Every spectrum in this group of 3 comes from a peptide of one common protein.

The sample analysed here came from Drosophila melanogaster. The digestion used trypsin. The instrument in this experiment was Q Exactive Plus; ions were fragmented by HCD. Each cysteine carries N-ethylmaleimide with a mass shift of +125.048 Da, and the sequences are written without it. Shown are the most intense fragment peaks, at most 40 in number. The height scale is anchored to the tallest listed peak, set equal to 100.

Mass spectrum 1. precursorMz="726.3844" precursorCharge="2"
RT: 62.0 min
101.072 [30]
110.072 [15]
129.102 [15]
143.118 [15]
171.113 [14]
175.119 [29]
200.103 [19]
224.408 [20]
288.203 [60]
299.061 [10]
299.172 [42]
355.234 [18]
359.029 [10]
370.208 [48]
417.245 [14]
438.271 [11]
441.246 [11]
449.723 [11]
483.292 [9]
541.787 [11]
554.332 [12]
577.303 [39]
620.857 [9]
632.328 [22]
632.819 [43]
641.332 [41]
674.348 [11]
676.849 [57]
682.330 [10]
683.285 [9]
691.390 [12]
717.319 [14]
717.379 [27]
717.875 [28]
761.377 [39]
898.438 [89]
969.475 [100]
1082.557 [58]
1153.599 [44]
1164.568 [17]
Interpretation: VAQALAHSQEELR [99%]
Ion assignments: 969.475 (y8); 898.438 (y7); 288.203 (y2); 1082.557 (y9); 676.849 (y12²⁺); 370.208 (b4); 1153.599 (y10); 632.819 (y11-NH3²⁺); 299.172 (b3); 641.332 (y11²⁺); 577.303 (y10²⁺); 761.377 (y6); 101.072 (imm Q); 175.119 (y1); 717.875 (parent-NH3²⁺); 717.379 (parent-H2O²⁺); 632.328 (y11-H2O²⁺); 200.103 (int(AQ)); 1164.568 (b11); 143.118 (a2); 110.072 (imm H); 171.113 (b2); 417.245 (y3); 691.390 (b7); 554.332 (b6); 449.723 (y7²⁺); 541.787 (y9²⁺); 674.348 (y5); 483.292 (b5)

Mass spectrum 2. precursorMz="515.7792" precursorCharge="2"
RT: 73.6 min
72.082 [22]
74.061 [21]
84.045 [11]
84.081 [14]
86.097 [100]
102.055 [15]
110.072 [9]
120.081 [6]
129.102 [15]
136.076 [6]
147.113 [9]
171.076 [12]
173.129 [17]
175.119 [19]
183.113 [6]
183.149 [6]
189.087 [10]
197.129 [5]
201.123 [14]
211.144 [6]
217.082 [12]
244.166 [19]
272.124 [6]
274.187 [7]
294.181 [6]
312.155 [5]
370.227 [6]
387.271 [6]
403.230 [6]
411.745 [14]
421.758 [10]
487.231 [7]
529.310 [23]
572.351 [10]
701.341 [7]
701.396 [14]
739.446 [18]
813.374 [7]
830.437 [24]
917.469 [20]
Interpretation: LSEENALVR [99%]
Ion assignments: 86.097 (imm L/I); 830.437 (y7); 72.082 (imm V); 917.469 (y8); 175.119 (y1); 173.129 (a2); 102.055 (imm E); 701.396 (y6); 201.123 (b2); 217.082 (int(SE)); 84.045 (imm E-H2O); 189.087 (int(SE-CO)); 572.351 (y5); 274.187 (y2); 387.271 (y3); 183.113 (b2-H2O); 312.155 (b3-H2O)

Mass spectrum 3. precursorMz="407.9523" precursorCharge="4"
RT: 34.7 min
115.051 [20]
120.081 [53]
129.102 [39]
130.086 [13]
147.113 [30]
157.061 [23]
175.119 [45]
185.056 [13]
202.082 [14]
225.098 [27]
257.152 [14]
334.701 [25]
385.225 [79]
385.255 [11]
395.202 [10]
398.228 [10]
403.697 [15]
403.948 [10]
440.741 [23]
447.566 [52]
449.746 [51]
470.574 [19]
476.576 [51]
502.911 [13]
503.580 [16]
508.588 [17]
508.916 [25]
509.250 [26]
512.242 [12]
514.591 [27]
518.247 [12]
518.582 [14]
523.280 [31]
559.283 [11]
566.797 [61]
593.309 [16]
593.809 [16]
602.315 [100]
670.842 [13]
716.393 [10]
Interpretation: SNSHASFETHSLRR [99%]
Ion assignments: 602.315 (y10²⁺); 385.225 (y6²⁺); 566.797 (y9²⁺); 120.081 (imm F); 447.566 (y11³⁺); 476.576 (y12³⁺); 449.746 (y7²⁺); 175.119 (y1); 523.280 (y8²⁺); 225.098 (int(SH)); 514.591 (y13³⁺); 334.701 (y5²⁺); 440.741 (y7-H2O²⁺); 593.809 (y10-H2O²⁺ M+1); 593.309 (y10-H2O²⁺); 403.697 (parent-NH3⁴⁺); 257.152 (y6³⁺); 202.082 (b2); 185.056 (b2-NH3); 670.842 (y11²⁺); 403.948 (parent-NH3⁴⁺ M+1)

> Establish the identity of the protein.
Liprin-alpha, isoform E (Liprin-alpha, M9PCD4).

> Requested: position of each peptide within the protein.
SNSHASFETHSLRR (556-569), LSEENALVR (575-583), VAQALAHSQEELR (758-770).

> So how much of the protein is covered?
Sequence coverage: 36/1214 residues, 3%.